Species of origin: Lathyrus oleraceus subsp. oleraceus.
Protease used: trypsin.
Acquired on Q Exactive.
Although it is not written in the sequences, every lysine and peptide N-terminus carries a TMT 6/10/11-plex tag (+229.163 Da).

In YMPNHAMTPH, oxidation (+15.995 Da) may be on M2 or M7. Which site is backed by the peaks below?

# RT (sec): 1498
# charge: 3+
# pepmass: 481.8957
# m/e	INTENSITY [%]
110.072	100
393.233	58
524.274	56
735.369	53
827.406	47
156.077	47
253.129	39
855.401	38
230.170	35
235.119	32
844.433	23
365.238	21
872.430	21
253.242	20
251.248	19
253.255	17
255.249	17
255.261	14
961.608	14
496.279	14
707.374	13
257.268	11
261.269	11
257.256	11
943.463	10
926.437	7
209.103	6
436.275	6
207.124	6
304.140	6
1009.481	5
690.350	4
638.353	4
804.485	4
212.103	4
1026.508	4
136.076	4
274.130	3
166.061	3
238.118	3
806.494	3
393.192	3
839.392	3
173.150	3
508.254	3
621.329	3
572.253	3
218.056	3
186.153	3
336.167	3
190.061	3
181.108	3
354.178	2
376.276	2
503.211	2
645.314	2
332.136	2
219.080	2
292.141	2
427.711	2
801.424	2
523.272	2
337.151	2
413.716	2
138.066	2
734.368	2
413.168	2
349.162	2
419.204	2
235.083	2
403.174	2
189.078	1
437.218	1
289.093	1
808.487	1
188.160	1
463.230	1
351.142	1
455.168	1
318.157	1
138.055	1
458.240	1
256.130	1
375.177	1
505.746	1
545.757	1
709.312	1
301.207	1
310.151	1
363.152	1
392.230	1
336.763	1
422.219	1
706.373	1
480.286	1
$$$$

It is on M7, making the peptide YMPNHAM[Oxidation]TPH. For b2 at 524.274, b4 at 735.369 and b5 at 872.430, M7 gives a match and placement on M2 gives none.

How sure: 99%
Interpreted peaks: {"156.077": "y1", "253.129": "y2", "354.178": "y3", "572.253": "y5", "709.312": "y6", "393.233": "b1", "524.274": "b2", "621.329": "b3", "735.369": "b4", "872.430": "b5", "943.463": "b6", "545.757": "b7++", "138.066": "y1-H2O", "235.119": "y2-H2O", "336.167": "y3-H2O", "437.218": "y4-CH4SO", "508.254": "y5-CH4SO", "645.314": "y6-CH4SO", "403.174": "y7-H2O++", "855.401": "b5-NH3", "427.711": "b5-H2O++", "926.437": "b6-NH3", "463.230": "b6-H2O++", "1026.508": "b7-CH4SO", "365.238": "a1", "496.279": "a2", "707.374": "a4", "844.433": "a5", "181.108": "HA-CO internal", "209.103": "HA internal", "212.103": "PN internal", "219.080": "AM[Oxidation] internal", "349.162": "PNH internal", "110.072": "immonium H", "136.076": "immonium Y", "230.170": "intact tag"}